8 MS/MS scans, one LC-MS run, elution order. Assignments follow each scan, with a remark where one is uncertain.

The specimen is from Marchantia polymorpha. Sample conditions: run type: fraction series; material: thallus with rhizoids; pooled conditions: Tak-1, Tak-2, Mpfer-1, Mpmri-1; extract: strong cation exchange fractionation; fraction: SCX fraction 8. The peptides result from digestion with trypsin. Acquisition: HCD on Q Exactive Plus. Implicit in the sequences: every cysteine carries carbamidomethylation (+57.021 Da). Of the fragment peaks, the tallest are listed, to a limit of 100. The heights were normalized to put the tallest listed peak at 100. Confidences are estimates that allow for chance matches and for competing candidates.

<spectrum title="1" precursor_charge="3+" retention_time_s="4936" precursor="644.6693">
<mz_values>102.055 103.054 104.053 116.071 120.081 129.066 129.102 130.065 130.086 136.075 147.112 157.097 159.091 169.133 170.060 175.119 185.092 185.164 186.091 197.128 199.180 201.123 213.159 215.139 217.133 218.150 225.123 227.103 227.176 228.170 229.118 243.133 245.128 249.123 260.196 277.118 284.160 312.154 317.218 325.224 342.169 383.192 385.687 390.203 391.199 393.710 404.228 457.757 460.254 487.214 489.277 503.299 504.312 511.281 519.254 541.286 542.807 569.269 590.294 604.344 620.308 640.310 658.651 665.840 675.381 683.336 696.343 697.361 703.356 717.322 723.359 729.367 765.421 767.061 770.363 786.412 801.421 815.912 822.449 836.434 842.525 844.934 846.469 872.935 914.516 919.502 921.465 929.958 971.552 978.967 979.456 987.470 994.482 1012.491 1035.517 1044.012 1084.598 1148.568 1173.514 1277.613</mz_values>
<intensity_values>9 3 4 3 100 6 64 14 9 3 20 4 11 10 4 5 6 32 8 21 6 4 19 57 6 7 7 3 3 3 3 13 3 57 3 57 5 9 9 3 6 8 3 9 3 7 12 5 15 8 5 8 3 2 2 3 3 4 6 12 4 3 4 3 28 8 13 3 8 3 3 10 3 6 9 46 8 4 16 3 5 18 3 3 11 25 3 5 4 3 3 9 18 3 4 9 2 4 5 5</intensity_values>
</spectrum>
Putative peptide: EISPVKENDPFATWGLK as its M+1 isotope
Est. probability: 0.99
Other possibilities: -
Theoretical neutral mass: 1929.9836 Da
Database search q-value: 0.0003
Peak assignments: 147.112 is y1, 260.196 is y2, 317.218 is y3, 503.299 is y4, 604.344 is y5, 675.381 is y6, 822.449 is y7, 919.502 is y8, 460.254 is y8^2, 1148.568 is y10, 1277.613 is y11, 703.356 is y12^2, 801.421 is y14^2, 844.934 is y15^2, 243.133 is b2, 1012.491 is b9, 129.102 is y1-H2O, 130.086 is y1-NH3, 225.123 is b2-H2O, 312.154 is b3-H2O, 994.482 is b9-H2O, 102.055 is a1, 215.139 is a2, 284.160 is internal SPV, 325.224 is internal PVK, 487.214 is internal KEND, 683.336 is internal PVKEND, 120.081 is imm F, 159.091 is imm W

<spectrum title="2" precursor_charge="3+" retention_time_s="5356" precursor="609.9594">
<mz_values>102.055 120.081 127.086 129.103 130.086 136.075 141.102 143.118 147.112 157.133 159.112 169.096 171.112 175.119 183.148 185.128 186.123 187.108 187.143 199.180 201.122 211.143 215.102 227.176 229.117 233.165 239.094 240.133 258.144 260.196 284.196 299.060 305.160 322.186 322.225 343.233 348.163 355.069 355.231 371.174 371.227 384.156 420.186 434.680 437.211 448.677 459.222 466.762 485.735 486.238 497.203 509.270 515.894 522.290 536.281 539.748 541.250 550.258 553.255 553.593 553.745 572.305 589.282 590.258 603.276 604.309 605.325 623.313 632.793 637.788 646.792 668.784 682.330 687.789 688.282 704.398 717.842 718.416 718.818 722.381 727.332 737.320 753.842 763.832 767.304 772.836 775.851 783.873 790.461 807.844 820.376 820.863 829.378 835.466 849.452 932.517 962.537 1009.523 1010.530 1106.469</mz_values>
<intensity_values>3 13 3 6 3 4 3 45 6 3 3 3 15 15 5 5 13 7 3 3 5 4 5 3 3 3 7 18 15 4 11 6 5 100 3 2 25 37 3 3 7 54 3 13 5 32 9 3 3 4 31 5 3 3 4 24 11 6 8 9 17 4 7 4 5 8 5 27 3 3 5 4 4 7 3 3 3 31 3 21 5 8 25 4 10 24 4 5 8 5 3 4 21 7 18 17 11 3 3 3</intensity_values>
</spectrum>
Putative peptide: GILAVCDEPLVSVDFR with a calcium ion in place of two protons (+37.947 Da) (unlocalised)
Est. probability: 0.90
Other possibilities: -
Peak assignments: 175.119 is y1, 322.186 is y2, 437.211 is y3, 536.281 is y4, 623.313 is y5, 722.381 is y6, 835.466 is y7, 932.517 is y8, 466.762 is y8^2, 687.789 is y11^2, 737.320 is y12^2, 772.836 is y13^2, 829.378 is y14^2, 553.255 is y14^3, 171.112 is b2, 284.196 is b3, 355.231 is b4, 767.304 is b7, 305.160 is y2-NH3, 420.186 is y3-NH3, 763.832 is y13-H2O^2, 820.376 is y14-H2O^2, 820.863 is y14-NH3^2, 143.118 is a2, 102.055 is imm E, 120.081 is imm F, 553.593 is y14^3 M+1

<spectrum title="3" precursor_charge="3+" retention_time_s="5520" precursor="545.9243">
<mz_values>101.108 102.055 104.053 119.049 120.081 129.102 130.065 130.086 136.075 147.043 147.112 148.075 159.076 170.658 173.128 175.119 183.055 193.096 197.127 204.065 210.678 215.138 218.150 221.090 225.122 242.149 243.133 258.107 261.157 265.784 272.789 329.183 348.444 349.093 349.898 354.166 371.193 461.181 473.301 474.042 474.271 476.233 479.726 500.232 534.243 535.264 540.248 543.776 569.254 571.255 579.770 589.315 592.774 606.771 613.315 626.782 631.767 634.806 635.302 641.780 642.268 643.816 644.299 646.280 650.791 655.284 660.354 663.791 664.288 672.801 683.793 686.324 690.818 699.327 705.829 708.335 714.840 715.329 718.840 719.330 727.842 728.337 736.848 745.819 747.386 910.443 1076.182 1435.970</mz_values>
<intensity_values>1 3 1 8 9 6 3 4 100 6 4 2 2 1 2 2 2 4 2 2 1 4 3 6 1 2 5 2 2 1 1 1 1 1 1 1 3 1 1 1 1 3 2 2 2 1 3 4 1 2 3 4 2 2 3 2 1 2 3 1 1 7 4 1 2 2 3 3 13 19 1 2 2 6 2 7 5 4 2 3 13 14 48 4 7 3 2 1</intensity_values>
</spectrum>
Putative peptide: YGEAETFLLEALNK and a calcium ion in place of two protons (+37.947 Da), position not fixed by the fragments
Est. probability: 0.35
Other possibilities: -
Peak assignments: 147.112 is y1, 261.157 is y2, 543.776 is y9^2, 643.816 is y11^2, 708.335 is y12^2, 736.848 is y13^2, 221.090 is b2, 129.102 is y1-H2O, 130.086 is y1-NH3, 535.264 is y9-NH3^2, 634.806 is y11-H2O^2, 635.302 is y11-NH3^2, 699.327 is y12-H2O^2, 727.842 is y13-H2O^2, 728.337 is y13-NH3^2, 193.096 is a2, 540.248 is p-NH3^3, 258.107 is internal GEA, 101.108 is imm K, 102.055 is imm E, 120.081 is imm F, 136.075 is imm Y

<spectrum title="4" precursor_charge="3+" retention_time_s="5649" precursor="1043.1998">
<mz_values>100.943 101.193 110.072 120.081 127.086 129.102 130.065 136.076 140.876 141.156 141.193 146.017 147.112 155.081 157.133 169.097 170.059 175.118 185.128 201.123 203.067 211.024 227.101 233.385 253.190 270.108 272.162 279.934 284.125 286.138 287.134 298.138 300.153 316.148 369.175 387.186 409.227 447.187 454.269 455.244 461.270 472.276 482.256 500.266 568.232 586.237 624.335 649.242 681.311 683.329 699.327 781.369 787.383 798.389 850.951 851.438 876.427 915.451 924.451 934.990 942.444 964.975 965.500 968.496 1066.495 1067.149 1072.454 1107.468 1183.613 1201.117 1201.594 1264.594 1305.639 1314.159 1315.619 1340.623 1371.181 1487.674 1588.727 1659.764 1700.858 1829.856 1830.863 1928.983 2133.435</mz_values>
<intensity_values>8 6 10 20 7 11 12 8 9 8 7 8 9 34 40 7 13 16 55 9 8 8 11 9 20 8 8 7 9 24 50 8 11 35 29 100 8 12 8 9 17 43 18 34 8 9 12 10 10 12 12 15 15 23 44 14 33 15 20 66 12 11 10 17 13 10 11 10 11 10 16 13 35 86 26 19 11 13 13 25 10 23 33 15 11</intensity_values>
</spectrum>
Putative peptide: ALSDLPEGSNTLVGIATFDSTIHYYSLNK as its M+1 isotope
Est. probability: 0.85
Other possibilities: -
Theoretical neutral mass: 3125.5557 Da
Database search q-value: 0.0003
Peak assignments: 147.112 is y1, 461.270 is y4, 624.335 is y5, 924.451 is y7, 1340.623 is y11, 915.451 is y16^2, 1928.983 is y17, 964.975 is y17^2, 1201.117 is y22^2, 1314.159 is y24^2, 185.128 is b2, 272.162 is b3, 387.186 is b4, 500.266 is b5, 129.102 is y1-H2O, 1305.639 is y24-NH3^2, 369.175 is b4-H2O, 482.256 is b5-H2O, 157.133 is a2, 472.276 is a5, 284.125 is internal PEG, 298.138 is internal LSD-H2O, 316.148 is internal LSD, 110.072 is imm H, 120.081 is imm F, 136.076 is imm Y

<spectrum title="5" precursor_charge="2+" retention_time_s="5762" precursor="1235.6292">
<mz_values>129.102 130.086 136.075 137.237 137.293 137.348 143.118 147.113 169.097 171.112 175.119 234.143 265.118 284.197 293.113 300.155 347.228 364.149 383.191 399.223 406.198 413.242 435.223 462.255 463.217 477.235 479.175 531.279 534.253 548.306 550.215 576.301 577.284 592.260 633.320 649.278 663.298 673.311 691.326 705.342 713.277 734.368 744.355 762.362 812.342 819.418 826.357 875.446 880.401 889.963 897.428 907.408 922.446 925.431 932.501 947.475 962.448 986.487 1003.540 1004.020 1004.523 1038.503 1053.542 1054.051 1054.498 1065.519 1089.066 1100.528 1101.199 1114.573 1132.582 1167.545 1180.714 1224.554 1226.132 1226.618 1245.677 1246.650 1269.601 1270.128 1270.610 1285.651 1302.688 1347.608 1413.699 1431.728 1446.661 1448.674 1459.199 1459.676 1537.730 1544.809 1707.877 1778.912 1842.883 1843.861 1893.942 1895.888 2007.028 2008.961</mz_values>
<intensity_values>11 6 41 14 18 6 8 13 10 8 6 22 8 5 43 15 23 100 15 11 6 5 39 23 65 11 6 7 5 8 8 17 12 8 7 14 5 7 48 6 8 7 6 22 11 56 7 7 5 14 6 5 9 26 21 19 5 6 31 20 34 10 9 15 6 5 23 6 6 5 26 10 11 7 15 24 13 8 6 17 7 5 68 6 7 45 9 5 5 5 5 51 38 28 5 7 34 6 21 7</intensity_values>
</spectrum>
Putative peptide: YEAVIDAYLEGLEAIKNDDLSK as its M+1 isotope
Est. probability: 0.99
Other possibilities: -
Theoretical neutral mass: 2468.2323 Da
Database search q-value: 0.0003
Peak assignments: 147.113 is y1, 234.143 is y2, 347.228 is y3, 462.255 is y4, 577.284 is y5, 819.418 is y7, 932.501 is y8, 1003.540 is y9, 1132.582 is y10, 1245.677 is y11, 1302.688 is y12, 1431.728 is y13, 1544.809 is y14, 1707.877 is y15, 1893.942 is y17, 947.475 is y17^2, 2007.028 is y18, 1004.020 is y18^2, 1053.542 is y19^2, 1089.066 is y20^2, 293.113 is b2, 364.149 is b3, 463.217 is b4, 576.301 is b5, 691.326 is b6, 762.362 is b7, 925.431 is b8, 1038.503 is b9, 1167.545 is b10, 1537.730 is b14, 1778.912 is b16, 889.963 is b16^2, 129.102 is y1-H2O, 130.086 is y1-NH3, 1114.573 is y10-H2O, 1285.651 is y12-NH3, 673.311 is b6-H2O, 744.355 is b7-H2O, 907.408 is b8-H2O, 1448.674 is b13-H2O, 265.118 is a2, 435.223 is a4, 548.306 is a5, 734.368 is a7, 897.428 is a8, 1226.618 is p-NH3^2, 143.118 is internal AV-CO, 171.112 is internal AV, 284.197 is internal AVI, 300.155 is internal EAV, 399.223 is internal AVID, 406.198 is internal YLE, 477.235 is internal AYLE, 136.075 is imm Y, 1004.523 is y18^2 M+1, 1054.051 is y19^2 M+1

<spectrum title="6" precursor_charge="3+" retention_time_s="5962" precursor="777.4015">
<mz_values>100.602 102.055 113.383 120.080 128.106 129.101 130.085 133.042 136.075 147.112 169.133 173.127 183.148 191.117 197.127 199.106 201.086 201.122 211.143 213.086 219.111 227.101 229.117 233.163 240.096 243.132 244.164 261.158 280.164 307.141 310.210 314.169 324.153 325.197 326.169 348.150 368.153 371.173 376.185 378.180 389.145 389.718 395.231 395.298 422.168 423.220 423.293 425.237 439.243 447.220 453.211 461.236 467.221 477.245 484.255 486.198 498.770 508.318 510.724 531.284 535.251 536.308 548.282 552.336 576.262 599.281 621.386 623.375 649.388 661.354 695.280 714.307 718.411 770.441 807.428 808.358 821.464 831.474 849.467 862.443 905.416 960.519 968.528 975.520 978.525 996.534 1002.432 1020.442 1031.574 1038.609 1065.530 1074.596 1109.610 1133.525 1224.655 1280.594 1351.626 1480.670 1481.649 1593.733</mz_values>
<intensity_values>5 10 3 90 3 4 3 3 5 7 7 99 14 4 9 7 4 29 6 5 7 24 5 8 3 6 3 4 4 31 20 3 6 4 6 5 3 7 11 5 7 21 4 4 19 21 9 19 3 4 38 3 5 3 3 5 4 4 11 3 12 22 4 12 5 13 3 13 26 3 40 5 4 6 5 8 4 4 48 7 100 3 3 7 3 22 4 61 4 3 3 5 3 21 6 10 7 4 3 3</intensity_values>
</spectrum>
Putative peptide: SIPEPVLLEAFIDPICIDCK as its M+1 isotope
Est. probability: 0.99
Other possibilities: -
Theoretical neutral mass: 2328.1745 Da
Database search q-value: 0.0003
Peak assignments: 147.112 is y1, 307.141 is y2, 422.168 is y3, 535.251 is y4, 695.280 is y5, 808.358 is y6, 905.416 is y7, 453.211 is y7^2, 1020.442 is y8, 510.724 is y8^2, 1133.525 is y9, 1280.594 is y10, 1351.626 is y11, 1480.670 is y12, 201.122 is b2, 129.101 is y1-H2O, 130.085 is y1-NH3, 1002.432 is y8-H2O, 280.164 is b3-H2O, 718.411 is b7-H2O, 1031.574 is b10-H2O, 173.127 is a2, 169.133 is internal PV-CO, 183.148 is internal IP-CO, 191.117 is internal AF-CO, 197.127 is internal PV, 199.106 is internal PE-CO, 201.086 is internal EA, 211.143 is internal IP, 213.086 is internal DP, 219.111 is internal AF, 227.101 is internal PE, 229.117 is internal ID, 233.163 is internal FI-CO, 243.132 is internal LE, 261.158 is internal FI, 310.210 is internal PVL, 314.169 is internal LEA, 324.153 is internal PEP, 326.169 is internal EPV, 371.173 is internal PIC, 376.185 is internal FID, 389.145 is internal CID, 423.220 is internal PEPV, 423.293 is internal PVLL, 447.220 is internal AFID, 461.236 is internal LEAF, 484.255 is internal PICI, 486.198 is internal DPIC, 536.308 is internal PEPVL, 552.336 is internal PVLLE, 599.281 is internal PICID, 623.375 is internal PVLLEA, 649.388 is internal PEPVLL, 102.055 is imm E, 120.080 is imm F, 133.042 is imm C(cam)

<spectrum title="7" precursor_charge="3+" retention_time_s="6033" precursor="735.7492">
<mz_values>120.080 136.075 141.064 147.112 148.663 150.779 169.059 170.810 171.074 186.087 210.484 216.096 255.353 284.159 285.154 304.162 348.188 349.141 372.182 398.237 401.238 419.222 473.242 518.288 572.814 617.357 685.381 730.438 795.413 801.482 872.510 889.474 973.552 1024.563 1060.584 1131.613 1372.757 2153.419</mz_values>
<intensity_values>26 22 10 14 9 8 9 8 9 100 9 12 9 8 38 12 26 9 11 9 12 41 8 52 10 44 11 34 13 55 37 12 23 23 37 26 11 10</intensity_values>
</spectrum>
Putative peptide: ANVSTIVFGLAASTAAIVVAGGSK as its M+1 isotope
Est. probability: 0.99
Other possibilities: -
Theoretical neutral mass: 2203.2212 Da
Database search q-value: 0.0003
Peak assignments: 147.112 is y1, 348.188 is y4, 419.222 is y5, 518.288 is y6, 617.357 is y7, 730.438 is y8, 801.482 is y9, 401.238 is y9^2, 872.510 is y10, 973.552 is y11, 1060.584 is y12, 1131.613 is y13, 1372.757 is y16, 186.087 is b2, 285.154 is b3, 372.182 is b4, 473.242 is b5, 685.381 is b7, 889.474 is b9, 169.059 is b2-NH3, 304.162 is internal VFG, 120.080 is imm F

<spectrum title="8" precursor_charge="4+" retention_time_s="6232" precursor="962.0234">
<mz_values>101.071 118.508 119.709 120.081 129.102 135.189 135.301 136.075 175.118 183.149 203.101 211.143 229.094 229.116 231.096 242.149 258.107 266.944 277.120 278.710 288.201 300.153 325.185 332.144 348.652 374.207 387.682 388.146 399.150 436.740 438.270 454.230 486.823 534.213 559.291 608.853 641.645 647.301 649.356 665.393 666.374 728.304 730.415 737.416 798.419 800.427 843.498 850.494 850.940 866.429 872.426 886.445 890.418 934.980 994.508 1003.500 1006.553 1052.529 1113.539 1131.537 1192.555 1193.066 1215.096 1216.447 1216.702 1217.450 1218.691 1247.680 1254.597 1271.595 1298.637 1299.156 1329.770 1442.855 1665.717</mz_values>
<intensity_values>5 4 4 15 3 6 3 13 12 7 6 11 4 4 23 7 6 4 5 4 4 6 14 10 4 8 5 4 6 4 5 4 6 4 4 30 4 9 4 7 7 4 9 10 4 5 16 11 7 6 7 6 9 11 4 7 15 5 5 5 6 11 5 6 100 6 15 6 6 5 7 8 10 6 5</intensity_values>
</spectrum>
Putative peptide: TETPAFSGVLQFEQEPVQILDALLPLYLNSQLLR as its M+2 isotope
Est. probability: 0.90
Other possibilities: -
Theoretical neutral mass: 3842.0506 Da
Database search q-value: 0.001
Peak assignments: 175.118 is y1, 288.201 is y2, 730.415 is y6, 843.498 is y7, 1006.553 is y8, 1216.702 is y10, 608.853 is y10^2, 1329.770 is y11, 665.393 is y11^2, 1442.855 is y12, 1218.691 is y21^2, 231.096 is b2, 332.144 is b3, 647.301 is b6, 890.418 is b9, 1003.500 is b10, 1113.539 is b11-H2O, 203.101 is a2, 183.149 is internal LP-CO, 211.143 is internal LP, 229.116 is internal LD, 242.149 is internal LQ, 258.107 is internal EQ, 300.153 is internal LDA, 325.185 is internal PVQ, 374.207 is internal PLY, 438.270 is internal PVQI, 454.230 is internal QEPV, 534.213 is internal FEQE, 666.374 is internal PVQILD, 101.071 is imm Q, 120.081 is imm F, 136.075 is imm Y